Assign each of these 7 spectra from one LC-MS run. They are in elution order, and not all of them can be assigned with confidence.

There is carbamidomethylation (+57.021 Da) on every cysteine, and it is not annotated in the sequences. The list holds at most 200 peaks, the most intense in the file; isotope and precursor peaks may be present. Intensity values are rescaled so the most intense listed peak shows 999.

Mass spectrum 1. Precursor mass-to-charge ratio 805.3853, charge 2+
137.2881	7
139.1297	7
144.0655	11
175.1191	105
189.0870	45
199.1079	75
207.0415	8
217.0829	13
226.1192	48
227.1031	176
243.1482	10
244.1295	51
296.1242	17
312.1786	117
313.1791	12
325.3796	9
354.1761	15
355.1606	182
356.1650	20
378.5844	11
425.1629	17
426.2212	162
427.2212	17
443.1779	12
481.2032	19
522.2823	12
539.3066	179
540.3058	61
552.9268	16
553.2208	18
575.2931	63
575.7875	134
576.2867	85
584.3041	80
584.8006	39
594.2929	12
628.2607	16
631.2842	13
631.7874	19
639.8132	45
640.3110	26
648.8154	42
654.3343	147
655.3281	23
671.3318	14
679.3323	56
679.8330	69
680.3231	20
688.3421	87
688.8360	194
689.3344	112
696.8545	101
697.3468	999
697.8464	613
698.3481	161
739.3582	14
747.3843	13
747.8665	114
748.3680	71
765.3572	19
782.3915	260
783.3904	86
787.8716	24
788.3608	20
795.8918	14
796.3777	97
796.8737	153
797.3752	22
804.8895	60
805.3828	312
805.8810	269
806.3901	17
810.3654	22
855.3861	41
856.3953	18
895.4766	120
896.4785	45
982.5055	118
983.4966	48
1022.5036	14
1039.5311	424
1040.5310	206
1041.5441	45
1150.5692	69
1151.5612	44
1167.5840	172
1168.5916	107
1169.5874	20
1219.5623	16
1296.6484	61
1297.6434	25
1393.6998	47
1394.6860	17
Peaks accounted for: 175.1191 y1 +R | 312.1786 y2 +H | 426.2212 y3 +N | 539.3066 y4 +I | 654.3343 y5 +D | 782.3915 y6 +Q | 895.4766 y7 +I | 982.5055 y8 +S | 1039.5311 y9 +G | 1167.5840 y10 +Q | 584.3041 y10++ | 648.8154 y11++ +Q(+0.98) | 697.3468 y12++ +P | 747.8665 y13++ +T | 217.0829 b2 +DT | 443.1779 b4 +PQ(+0.98) | 628.2607 b6 +QG | 522.2823 y4-NH3 | 1022.5036 y9-NH3 | 1150.5692 y10-NH3 | 575.2931 y10-H2O++ | 575.7875 y10-NH3++ | 639.8132 y11-H2O++ | 688.3421 y12-H2O++ | 688.8360 y12-NH3++ | 739.3582 y13-NH3++ | 296.1242 b3-H2O | 425.1629 b4-H2O | 553.2208 b5-H2O | 810.3654 b8-H2O | 189.0870 a2 | 796.3777 precursor-H2O++ | 796.8737 precursor-NH3++ | 805.3828 precursor++ | 199.1079 int TP | 227.1031 int PQ(+0.98) | 355.1606 int PQ(+0.98)Q | 313.1791 y2 iso1 | 356.1650 int PQ(+0.98)Q iso1 | 427.2212 y3 iso1 | 540.3058 y4 iso1 | 576.2867 y10-NH3++ iso1 | 584.8006 y10++ iso1 | 640.3110 y11-H2O++ iso1 | 689.3344 y12-NH3++ iso1 | 697.8464 y12++ iso1 | 698.3481 y12++ iso2 | 748.3680 y13++ iso1 | 783.3904 y6 iso1 | 797.3752 precursor-NH3++ iso1 | 805.8810 precursor++ iso1 | 896.4785 y7 iso1 | 1040.5310 y9 iso1 | 1168.5916 y10 iso1 | 1169.5874 y10 iso2
Putative IDs:
1. DTPQ(+0.98)QGSIQDINHR (very strong)

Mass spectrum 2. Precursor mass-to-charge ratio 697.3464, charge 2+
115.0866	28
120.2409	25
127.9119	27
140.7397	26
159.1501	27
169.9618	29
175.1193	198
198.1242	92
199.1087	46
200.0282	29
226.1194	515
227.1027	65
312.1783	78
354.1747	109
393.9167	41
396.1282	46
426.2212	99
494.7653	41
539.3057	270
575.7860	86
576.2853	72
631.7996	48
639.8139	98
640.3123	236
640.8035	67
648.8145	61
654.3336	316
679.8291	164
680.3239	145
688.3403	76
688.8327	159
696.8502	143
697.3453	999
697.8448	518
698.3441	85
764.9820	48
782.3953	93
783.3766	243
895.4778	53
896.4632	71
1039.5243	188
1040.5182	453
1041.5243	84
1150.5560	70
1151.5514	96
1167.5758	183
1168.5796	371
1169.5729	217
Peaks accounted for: 175.1193 y1 +R | 312.1783 y2 +H | 426.2212 y3 +N | 539.3057 y4 +I | 654.3336 y5 +D | 783.3766 y6 +Q(+0.98) | 896.4632 y7 +I | 1040.5182 y9 +GS | 1168.5796 y10 +Q | 648.8145 y11++ +Q | 226.1194 b2 +PQ | 354.1747 b3 +Q | 1150.5560 y10-H2O | 1151.5514 y10-NH3 | 575.7860 y10-H2O++ | 639.8139 y11-H2O++ | 640.3123 y11-NH3++ | 198.1242 a2 | 688.3403 precursor-H2O++ | 688.8327 precursor-NH3++ | 697.3453 precursor++ | 576.2853 y10-H2O++ iso1 | 697.8448 precursor++ iso1 | 698.3441 precursor++ iso2 | 1041.5243 y9 iso1 | 1169.5729 y10 iso1
Putative IDs:
1. PQQGSIQ(+0.98)DINHR (very strong)

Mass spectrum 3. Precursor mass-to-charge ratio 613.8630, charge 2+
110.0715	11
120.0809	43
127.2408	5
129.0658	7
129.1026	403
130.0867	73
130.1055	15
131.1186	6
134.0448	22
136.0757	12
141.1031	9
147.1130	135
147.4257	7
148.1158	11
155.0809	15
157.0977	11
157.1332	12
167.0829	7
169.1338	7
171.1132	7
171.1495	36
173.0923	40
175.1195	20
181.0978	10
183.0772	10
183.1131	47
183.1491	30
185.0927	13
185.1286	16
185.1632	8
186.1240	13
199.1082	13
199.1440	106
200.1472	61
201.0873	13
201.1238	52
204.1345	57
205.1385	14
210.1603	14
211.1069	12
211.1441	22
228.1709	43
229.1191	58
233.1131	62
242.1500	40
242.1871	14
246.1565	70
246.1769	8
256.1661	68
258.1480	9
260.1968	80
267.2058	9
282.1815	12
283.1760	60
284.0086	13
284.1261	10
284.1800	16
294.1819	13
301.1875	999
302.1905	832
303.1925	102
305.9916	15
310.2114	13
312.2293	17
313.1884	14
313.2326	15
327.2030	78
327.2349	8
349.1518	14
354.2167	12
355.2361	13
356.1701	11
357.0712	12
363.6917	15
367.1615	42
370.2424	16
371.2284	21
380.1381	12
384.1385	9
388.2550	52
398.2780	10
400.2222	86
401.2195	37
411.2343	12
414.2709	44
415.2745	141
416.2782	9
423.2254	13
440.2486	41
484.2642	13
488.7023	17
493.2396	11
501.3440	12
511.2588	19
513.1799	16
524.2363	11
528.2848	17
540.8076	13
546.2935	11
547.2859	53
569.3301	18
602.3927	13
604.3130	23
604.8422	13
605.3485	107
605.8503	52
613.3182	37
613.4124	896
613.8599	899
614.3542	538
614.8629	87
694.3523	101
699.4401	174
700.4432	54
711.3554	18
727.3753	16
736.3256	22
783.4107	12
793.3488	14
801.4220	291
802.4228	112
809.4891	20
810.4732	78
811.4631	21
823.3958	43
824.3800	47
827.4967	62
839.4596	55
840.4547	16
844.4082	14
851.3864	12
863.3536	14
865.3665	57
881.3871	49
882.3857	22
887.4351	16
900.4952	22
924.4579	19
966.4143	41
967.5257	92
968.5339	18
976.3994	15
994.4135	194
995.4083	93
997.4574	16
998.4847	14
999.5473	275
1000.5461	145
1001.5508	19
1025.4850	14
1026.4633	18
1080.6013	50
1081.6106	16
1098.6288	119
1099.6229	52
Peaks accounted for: 147.1130 y1 +K | 260.1968 y2 +L | 388.2550 y3 +Q | 501.3440 y4 +L | 602.3927 y5 +T | 699.4401 y6 +P | 827.4967 y7 +Q | 999.5473 y9 +GD | 1098.6288 y10 +V | 228.1709 b2 +KV | 400.2222 b4 +GD | 528.2848 b5 +Q | 363.6917 b7++ +PT | 839.4596 b8 +L | 967.5257 b9 +Q | 484.2642 b9++ | 1080.6013 b10 +L | 540.8076 b10++ | 129.1026 y1-H2O | 130.0867 y1-NH3 | 242.1871 y2-H2O | 370.2424 y3-H2O | 371.2284 y3-NH3 | 809.4891 y7-H2O | 810.4732 y7-NH3 | 210.1603 b2-H2O | 211.1441 b2-NH3 | 511.2588 b5-NH3 | 411.2343 b8-H2O++ | 811.4631 a8 | 605.3485 precursor-NH3++ | 613.8599 precursor++ | 355.2361 int LQL | 440.2486 int QPTL | 130.1055 y1-H2O iso1 | 148.1158 y1 iso1 | 605.8503 precursor-NH3++ iso1 | 700.4432 y6 iso1 | 968.5339 b9 iso1 | 1000.5461 y9 iso1 | 1001.5508 y9 iso2 | 1081.6106 b10 iso1 | 1099.6229 y10 iso1
Putative IDs:
1. KVGDQPTLQLK (very strong)

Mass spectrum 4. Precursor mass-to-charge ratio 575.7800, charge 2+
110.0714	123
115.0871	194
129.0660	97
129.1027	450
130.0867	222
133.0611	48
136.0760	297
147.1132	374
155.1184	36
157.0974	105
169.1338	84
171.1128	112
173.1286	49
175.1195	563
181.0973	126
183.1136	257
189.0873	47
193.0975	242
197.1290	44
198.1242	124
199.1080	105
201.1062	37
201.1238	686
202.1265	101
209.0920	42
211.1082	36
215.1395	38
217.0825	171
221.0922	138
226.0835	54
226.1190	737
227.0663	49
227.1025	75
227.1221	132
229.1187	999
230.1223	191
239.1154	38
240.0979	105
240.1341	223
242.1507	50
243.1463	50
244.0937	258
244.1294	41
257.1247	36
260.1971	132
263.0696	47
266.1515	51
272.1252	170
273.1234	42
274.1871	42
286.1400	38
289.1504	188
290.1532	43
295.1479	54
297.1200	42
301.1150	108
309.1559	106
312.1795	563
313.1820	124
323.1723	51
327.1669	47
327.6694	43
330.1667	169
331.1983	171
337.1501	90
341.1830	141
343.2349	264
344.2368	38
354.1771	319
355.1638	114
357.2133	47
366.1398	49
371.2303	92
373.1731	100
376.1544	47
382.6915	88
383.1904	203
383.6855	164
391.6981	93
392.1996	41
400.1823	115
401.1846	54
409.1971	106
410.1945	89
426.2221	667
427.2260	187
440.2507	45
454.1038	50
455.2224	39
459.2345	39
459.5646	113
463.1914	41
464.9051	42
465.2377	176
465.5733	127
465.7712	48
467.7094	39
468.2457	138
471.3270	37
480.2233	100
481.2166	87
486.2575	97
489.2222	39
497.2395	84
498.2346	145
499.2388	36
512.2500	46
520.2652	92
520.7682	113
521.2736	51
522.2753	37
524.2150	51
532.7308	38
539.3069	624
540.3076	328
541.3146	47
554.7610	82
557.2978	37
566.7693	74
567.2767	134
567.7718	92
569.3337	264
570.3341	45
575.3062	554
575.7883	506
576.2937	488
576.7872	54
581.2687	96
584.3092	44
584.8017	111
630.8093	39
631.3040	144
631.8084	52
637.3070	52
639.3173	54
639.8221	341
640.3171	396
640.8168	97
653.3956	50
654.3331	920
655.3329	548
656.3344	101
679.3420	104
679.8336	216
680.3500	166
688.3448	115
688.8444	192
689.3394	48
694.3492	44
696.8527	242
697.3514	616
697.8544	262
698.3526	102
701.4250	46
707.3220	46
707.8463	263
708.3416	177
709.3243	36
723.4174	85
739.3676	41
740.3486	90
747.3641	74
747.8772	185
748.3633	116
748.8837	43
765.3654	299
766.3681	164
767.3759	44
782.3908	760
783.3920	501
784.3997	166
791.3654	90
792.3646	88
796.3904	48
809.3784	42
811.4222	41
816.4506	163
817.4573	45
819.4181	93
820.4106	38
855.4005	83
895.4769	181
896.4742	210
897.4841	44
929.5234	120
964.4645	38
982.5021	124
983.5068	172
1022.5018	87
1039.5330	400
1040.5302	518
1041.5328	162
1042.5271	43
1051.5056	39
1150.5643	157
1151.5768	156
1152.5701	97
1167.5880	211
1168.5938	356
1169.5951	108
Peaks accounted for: 175.1195 y1 +R | 312.1795 y2 +H | 426.2221 y3 +N | 539.3069 y4 +I | 654.3331 y5 +D | 782.3908 y6 +Q | 391.6981 y6++ | 895.4769 y7 +I | 982.5021 y8 +S | 1039.5330 y9 +G | 520.2652 y9++ | 497.2395 b5 | 295.1479 y2-NH3 | 409.1971 y3-NH3 | 637.3070 y5-NH3 | 765.3654 y6-NH3 | 382.6915 y6-H2O++ | 383.1904 y6-NH3++ | 1022.5018 y9-NH3 | 480.2233 b9-NH3++ | 567.2767 precursor-NH3++ | 575.7883 precursor++ | 1150.5643 precursor | 110.0714 immonium H | 313.1820 y2 iso1 | 392.1996 y6++ iso1 | 427.2260 y3 iso1 | 520.7682 y9++ iso1 | 521.2736 y9++ iso2 | 540.3076 y4 iso1 | 541.3146 y4 iso2 | 576.2937 precursor++ iso1 | 655.3329 y5 iso1 | 656.3344 y5 iso2 | 766.3681 y6-NH3 iso1 | 767.3759 y6-NH3 iso2 | 783.3920 y6 iso1 | 784.3997 y6 iso2 | 1040.5302 y9 iso1 | 1041.5328 y9 iso2 | 1042.5271 y9 iso3 | 1151.5768 precursor iso1 | 1152.5701 precursor iso2
Putative IDs:
1. (-17.03)-QGSIQDINHR (strong)

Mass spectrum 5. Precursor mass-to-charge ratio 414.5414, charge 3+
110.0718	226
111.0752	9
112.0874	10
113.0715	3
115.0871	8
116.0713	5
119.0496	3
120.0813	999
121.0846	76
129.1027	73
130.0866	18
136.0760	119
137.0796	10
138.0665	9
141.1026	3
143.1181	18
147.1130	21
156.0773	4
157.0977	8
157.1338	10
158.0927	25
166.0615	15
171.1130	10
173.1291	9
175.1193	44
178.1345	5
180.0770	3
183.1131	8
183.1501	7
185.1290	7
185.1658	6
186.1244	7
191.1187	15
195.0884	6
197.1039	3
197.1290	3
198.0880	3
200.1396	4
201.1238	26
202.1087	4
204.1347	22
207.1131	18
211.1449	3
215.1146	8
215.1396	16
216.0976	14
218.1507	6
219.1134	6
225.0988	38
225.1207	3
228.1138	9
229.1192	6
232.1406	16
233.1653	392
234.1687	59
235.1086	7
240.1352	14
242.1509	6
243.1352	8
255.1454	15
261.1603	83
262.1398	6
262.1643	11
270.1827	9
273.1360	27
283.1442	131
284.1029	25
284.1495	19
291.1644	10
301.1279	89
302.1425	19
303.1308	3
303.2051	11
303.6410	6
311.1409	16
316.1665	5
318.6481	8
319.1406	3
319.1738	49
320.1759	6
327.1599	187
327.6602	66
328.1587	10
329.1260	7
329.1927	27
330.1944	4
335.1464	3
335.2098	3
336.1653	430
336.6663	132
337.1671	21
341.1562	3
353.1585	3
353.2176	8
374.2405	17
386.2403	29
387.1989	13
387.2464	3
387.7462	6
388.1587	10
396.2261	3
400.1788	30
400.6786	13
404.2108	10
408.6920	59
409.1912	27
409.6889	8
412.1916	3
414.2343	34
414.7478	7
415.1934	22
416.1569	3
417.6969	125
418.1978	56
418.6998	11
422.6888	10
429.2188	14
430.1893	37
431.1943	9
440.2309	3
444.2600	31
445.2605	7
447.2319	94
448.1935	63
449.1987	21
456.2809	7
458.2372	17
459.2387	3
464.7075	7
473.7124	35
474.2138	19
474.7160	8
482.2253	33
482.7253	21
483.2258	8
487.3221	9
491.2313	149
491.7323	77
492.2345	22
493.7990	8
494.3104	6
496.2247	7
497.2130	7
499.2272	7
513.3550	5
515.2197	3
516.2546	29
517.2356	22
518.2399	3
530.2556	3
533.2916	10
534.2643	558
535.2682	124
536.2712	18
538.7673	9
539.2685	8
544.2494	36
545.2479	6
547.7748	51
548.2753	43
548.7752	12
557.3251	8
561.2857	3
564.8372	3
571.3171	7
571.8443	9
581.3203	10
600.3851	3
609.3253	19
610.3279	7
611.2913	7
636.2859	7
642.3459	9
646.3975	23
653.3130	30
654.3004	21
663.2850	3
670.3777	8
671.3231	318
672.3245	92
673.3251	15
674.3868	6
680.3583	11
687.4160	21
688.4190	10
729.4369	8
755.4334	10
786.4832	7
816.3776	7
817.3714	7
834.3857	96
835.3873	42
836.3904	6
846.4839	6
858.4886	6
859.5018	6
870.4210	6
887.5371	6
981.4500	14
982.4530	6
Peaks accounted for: 175.1193 y1 +R | 232.1406 y2 +G | 319.1738 y3 +S | 447.2319 y4 +Q | 534.2643 y5 +S | 671.3231 y6 +H | 336.1653 y6++ | 834.3857 y7 +Y | 417.6969 y7++ | 981.4500 y8 +F | 491.2313 y8++ | 547.7748 y9++ +L | 261.1603 b2 +FL | 158.0927 y1-NH3 | 215.1146 y2-NH3 | 429.2188 y4-H2O | 516.2546 y5-H2O | 517.2356 y5-NH3 | 653.3130 y6-H2O | 654.3004 y6-NH3 | 327.1599 y6-H2O++ | 816.3776 y7-H2O | 408.6920 y7-H2O++ | 482.2253 y8-H2O++ | 538.7673 y9-H2O++ | 233.1653 a2 | 197.1039 int HS-CO | 198.0880 int SQ-H2O | 216.0976 int SQ | 225.0988 int HS | 273.1360 int YH-CO | 283.1442 int FY-CO | 301.1279 int YH | 303.1308 int SQS | 311.1409 int FY | 335.1464 int HSQ-H2O | 353.1585 int HSQ | 561.2857 int LFYH | 110.0718 immonium H | 112.0874 immonium R-NH3 | 120.0813 immonium F | 136.0760 immonium Y | 111.0752 immonium H iso1 | 121.0846 immonium F iso1 | 137.0796 immonium Y iso1 | 234.1687 a2 iso1 | 262.1643 b2 iso1 | 284.1495 int FY-CO iso1 | 320.1759 y3 iso1 | 327.6602 y6-H2O++ iso1 | 328.1587 y6-H2O++ iso2 | 336.6663 y6++ iso1 | 337.1671 y6++ iso2 | 409.1912 y7-H2O++ iso1 | 409.6889 y7-H2O++ iso2 | 418.1978 y7++ iso1 | 418.6998 y7++ iso2 | 482.7253 y8-H2O++ iso1 | 483.2258 y8-H2O++ iso2 | 491.7323 y8++ iso1 | 492.2345 y8++ iso2 | 518.2399 y5-NH3 iso1 | 535.2682 y5 iso1 | 536.2712 y5 iso2 | 539.2685 y9-H2O++ iso1 | 548.2753 y9++ iso1 | 548.7752 y9++ iso2 | 672.3245 y6 iso1 | 673.3251 y6 iso2 | 835.3873 y7 iso1 | 836.3904 y7 iso2 | 982.4530 y8 iso1
Putative IDs:
1. FLFYHSQSGR (very strong)

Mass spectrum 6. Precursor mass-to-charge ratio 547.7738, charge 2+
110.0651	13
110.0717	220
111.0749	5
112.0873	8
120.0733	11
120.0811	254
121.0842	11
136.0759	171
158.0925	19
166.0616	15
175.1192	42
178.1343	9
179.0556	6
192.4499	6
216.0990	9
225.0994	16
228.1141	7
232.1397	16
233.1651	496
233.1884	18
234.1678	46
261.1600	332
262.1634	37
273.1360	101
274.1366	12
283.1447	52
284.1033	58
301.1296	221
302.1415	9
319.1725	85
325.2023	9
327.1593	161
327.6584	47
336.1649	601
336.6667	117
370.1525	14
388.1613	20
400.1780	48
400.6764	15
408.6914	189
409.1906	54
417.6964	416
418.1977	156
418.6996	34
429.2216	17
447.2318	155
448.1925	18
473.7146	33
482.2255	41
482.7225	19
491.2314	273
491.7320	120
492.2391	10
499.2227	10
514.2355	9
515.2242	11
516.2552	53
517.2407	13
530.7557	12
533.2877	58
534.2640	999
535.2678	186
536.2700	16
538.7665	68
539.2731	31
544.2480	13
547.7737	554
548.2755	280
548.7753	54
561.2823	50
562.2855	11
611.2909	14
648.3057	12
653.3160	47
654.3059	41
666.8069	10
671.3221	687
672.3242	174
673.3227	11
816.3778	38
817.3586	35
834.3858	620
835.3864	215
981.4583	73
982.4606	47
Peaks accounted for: 175.1192 y1 +R | 232.1397 y2 +G | 319.1725 y3 +S | 447.2318 y4 +Q | 534.2640 y5 +S | 671.3221 y6 +H | 336.1649 y6++ | 834.3858 y7 +Y | 417.6964 y7++ | 981.4583 y8 +F | 491.2314 y8++ | 261.1600 b2 +LF | 561.2823 b4 +YH | 158.0925 y1-NH3 | 429.2216 y4-H2O | 516.2552 y5-H2O | 517.2407 y5-NH3 | 653.3160 y6-H2O | 327.1593 y6-H2O++ | 816.3778 y7-H2O | 817.3586 y7-NH3 | 408.6914 y7-H2O++ | 482.2255 y8-H2O++ | 233.1651 a2 | 533.2877 a4 | 538.7665 precursor-H2O++ | 547.7737 precursor++ | 216.0990 int SQ | 225.0994 int HS | 273.1360 int YH-CO | 301.1296 int YH | 370.1525 int YHS-H2O | 388.1613 int YHS | 110.0717 immonium H | 112.0873 immonium R-NH3 | 120.0811 immonium F | 136.0759 immonium Y | 111.0749 immonium H iso1 | 121.0842 immonium F iso1 | 234.1678 a2 iso1 | 262.1634 b2 iso1 | 274.1366 int YH-CO iso1 | 327.6584 y6-H2O++ iso1 | 336.6667 y6++ iso1 | 409.1906 y7-H2O++ iso1 | 418.1977 y7++ iso1 | 418.6996 y7++ iso2 | 482.7225 y8-H2O++ iso1 | 491.7320 y8++ iso1 | 535.2678 y5 iso1 | 536.2700 y5 iso2 | 539.2731 precursor-H2O++ iso1 | 548.2755 precursor++ iso1 | 548.7753 precursor++ iso2 | 562.2855 b4 iso1 | 672.3242 y6 iso1 | 673.3227 y6 iso2 | 835.3864 y7 iso1 | 982.4606 y8 iso1
Putative IDs:
1. LFYHSQSGR (very strong)

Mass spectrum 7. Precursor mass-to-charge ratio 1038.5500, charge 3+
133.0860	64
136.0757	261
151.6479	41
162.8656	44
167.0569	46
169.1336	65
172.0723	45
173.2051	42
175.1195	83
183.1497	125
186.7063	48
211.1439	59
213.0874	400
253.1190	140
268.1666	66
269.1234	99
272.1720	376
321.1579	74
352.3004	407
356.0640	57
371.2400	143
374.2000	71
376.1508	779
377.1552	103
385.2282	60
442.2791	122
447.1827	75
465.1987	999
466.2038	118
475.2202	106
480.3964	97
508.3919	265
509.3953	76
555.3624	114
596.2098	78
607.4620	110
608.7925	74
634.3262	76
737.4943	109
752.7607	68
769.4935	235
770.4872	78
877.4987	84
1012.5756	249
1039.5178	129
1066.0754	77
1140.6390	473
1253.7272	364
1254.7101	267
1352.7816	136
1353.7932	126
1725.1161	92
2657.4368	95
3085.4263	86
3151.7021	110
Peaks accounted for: 175.1195 y1 +R | 272.1720 y2 +P | 371.2400 y3 +V | 442.2791 y4 +A | 555.3624 y5 +I | 769.4935 y7 +TL | 1012.5756 y9 +DQ | 1140.6390 y10 +Q | 1253.7272 y11 +L | 1352.7816 y12 +V | 268.1666 int AVP | 1353.7932 y12 iso1
Putative IDs:
1. TPQQ(+0.98)GSIQDINHRVWVLQDQTLIAVPR (very weak)
2. TPQQGSIQ(+0.98)DINHRVWVLQDQTLIAVPR (very weak)
3. TPQ(+0.98)QGSIQDINHRVWVLQDQTLIAVPR (very weak)
4. TPQQGSIQDIN(+0.98)HRVWVLQDQTLIAVPR (very weak)

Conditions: Organism(s): Homo sapiens. Fragmented by HCD.